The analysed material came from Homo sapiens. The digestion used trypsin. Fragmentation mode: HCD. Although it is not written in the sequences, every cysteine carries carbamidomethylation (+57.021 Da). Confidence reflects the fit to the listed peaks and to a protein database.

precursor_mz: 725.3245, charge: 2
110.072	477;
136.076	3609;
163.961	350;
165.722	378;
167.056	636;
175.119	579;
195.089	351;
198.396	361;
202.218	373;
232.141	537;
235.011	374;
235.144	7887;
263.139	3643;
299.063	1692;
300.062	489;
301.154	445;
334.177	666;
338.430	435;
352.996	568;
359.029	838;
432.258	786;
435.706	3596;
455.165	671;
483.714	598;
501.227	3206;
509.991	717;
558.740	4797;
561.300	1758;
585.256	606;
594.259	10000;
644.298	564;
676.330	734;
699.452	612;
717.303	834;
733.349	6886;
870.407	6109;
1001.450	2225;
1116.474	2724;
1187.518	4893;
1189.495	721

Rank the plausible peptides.
YVAN(+0.98)MHGDETVGR [99%]

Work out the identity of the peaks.
110.072 H immonium
136.076 Y immonium
175.119 y1
195.089 internal HG
232.141 y2
235.144 a2
263.139 b2
334.177 b3
432.258 y4
435.706 y8++
501.227 y9++
558.740 y10++
561.300 y5
585.256 y11-H2O++
594.259 y11++
676.330 y6
717.303 b6
733.349 y7
870.407 y8
1001.450 y9
1116.474 y10
1187.518 y11

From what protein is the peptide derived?
Carboxypeptidase M (CPM, P14384), residues 78 to 90.

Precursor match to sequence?
Theoretical m/z 725.3250; mass error -0.7 ppm.

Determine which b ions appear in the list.
b2, b3 and b6.

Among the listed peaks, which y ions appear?
y1, y2, y4, y5, y6, y7, y8, y9, y10 and y11.